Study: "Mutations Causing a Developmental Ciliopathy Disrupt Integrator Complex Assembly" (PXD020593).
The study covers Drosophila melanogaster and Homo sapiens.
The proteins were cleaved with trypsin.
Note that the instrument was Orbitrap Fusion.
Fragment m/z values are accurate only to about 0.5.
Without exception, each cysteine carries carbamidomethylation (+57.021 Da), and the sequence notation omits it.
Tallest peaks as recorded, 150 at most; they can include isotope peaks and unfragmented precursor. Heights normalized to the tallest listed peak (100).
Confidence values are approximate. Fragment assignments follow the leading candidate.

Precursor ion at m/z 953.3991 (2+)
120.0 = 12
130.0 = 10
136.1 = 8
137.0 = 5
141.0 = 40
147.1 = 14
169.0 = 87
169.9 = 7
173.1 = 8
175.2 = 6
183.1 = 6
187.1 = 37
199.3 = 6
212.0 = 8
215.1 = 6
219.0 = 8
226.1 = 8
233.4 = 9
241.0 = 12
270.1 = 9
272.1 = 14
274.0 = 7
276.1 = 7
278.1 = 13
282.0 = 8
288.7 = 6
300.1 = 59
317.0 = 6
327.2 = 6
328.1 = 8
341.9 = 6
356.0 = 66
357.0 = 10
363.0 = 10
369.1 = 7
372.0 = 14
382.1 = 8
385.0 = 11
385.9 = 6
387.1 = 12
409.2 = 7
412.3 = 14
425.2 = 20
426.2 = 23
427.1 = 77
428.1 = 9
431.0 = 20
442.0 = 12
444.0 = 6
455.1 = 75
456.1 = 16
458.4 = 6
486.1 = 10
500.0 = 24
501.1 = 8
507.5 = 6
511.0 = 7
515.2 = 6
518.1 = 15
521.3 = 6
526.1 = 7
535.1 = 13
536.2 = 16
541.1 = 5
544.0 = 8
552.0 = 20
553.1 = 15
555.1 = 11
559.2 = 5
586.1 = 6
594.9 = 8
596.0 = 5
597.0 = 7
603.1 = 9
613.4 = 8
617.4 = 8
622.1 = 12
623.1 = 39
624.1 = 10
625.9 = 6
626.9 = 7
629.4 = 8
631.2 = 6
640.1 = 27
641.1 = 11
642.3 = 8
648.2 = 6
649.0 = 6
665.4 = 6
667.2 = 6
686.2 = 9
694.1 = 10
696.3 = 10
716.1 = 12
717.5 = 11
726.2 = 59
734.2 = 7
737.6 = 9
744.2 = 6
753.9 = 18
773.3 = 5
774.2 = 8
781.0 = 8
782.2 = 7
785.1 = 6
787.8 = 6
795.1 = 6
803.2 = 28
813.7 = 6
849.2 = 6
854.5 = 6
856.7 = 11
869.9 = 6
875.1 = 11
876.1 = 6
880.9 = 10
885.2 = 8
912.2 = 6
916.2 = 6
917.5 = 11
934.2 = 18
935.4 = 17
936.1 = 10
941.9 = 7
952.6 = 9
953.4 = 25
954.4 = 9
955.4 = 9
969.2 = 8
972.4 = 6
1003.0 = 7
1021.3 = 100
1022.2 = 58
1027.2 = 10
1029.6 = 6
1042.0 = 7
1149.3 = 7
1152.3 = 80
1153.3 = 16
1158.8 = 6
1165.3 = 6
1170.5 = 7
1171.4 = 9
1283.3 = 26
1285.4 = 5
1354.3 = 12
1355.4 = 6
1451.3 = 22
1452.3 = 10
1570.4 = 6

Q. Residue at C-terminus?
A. Residue: lysine (K).

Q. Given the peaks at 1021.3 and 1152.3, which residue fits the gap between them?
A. gap=131.0; residue=methionine (M); residue mass=131.0

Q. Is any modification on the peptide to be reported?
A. Yes, cyclisation to pyroglutamate on the N-terminus.

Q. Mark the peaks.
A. 1021.3 [y8+], 1152.3 [y9+], 427.1 [a4+], 455.1 [b4+], 356.0 [b3+], 726.2 [y12++], 1022.2 [y8+ isotope], 623.1 [b6+], 803.2 [y6+], 640.1 [y5+], 1283.3 [y10+], 1451.3 [y12+], 552.0 [b5+], 425.2 [y3+], 934.2 [y7+], 1153.3 [y9+ isotope], 456.1 [b4+ isotope], 147.1 [y1+], 278.1 [y2+], 535.1 [b5-NH3+ or y4-H2O+], 1354.3 [y11+], 241.0 [b2+], 120.0 [F immonium], 622.1 [y5-H2O+], 641.1 [y5+ isotope], 624.1 [b6+ isotope], 357.0 [b3+ isotope], 1452.3 [y12+ isotope], 885.2 [b8+], 328.1 [a3+], 136.1 [Y immonium], 972.4 [b9+], 916.2 [y7-H2O+], 1355.4 [y11+ isotope]

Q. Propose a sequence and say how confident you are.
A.
* (pyro)-QEDVPAMMSMYSQFMK | 99%

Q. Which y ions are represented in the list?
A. y1, y2, y3, y5, y6, y7, y8, y9, y10, y11 and y12.

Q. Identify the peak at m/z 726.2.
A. The annotation at m/z 726.2 is y12++, which stands for the last 12 residues (PAMMSMYSQFMK), charge 2+.

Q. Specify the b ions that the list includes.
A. b2, b3, b4, b5, b6, b8 and b9.